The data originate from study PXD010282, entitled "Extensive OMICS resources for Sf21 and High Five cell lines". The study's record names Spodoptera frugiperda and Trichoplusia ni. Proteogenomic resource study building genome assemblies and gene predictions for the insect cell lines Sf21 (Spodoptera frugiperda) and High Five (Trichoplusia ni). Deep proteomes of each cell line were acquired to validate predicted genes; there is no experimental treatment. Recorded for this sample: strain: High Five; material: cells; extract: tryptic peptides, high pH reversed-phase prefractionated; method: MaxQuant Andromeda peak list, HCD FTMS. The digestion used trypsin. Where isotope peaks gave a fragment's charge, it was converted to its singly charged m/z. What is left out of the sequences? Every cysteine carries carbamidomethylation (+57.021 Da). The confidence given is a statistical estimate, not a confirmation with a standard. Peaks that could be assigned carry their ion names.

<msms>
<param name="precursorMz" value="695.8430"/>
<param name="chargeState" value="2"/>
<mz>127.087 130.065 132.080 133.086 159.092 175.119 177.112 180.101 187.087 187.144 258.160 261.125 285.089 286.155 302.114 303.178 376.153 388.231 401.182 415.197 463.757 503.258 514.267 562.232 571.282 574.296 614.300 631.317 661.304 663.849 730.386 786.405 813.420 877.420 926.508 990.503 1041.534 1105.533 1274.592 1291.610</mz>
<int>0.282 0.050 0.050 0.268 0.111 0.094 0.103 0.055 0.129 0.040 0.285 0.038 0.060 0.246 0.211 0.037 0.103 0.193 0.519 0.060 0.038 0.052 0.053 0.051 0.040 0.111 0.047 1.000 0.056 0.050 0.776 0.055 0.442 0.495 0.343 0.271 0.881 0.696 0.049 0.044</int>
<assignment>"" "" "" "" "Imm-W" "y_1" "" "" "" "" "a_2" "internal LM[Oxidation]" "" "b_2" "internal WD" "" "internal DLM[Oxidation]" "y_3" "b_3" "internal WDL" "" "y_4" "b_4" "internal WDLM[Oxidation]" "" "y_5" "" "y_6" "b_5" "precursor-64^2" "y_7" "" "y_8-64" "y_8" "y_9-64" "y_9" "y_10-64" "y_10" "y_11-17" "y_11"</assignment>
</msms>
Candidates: {"VWDLM[Oxidation]VGADNVR": 0.99}
Modified residues: oxidation on M5
Calculated mass: 1389.6711 Da
Precursor mass error: +0.3 ppm
Intensity explained: 85%
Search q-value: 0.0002
Order taken from the database: N10-V11